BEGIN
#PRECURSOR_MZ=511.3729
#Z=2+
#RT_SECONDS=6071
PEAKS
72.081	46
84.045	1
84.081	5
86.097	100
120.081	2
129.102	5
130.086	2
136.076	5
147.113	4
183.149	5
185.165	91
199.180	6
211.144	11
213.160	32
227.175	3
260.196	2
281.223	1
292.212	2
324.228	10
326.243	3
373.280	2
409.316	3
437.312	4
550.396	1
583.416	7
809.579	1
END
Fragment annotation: 147.113: y1 | 260.196: y2 | 373.280: y3 | 583.416: y5 | 292.212: y5(2+) | 809.579: y7 | 213.160: b2 | 326.243: b3 | 129.102: y1-H2O | 130.086: y1-NH3 | 185.165: a2 | 183.149: int(LP-CO) | 199.180: int(LL-CO) | 211.144: int(LP) | 227.175: int(LL) | 324.228: int(LLP) | 437.312: int(LLPL) | 72.081: imm. V | 84.081: imm. K-NH3 | 86.097: imm. L/I
Peptide: LVLLPLILK
Conf.: confident, 99%
PTMs: none | Monoisotopic mass: 1020.7311 Da | Intensity explained: 96% | Bond coverage: 6 of 8 | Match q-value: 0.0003 | Species: Priestia megaterium | Observed mass: 1020.731 Da | Residues whose order the peaks leave open: L1-V2, P5-L6

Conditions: The sample was prepared from Priestia megaterium NBRC 15308 = ATCC 14581. Conditions of this sample: strain: NBRC 15308 (ATCC 14581). Enzyme used for proteolysis: trypsin. Note that the instrument was Q Exactive.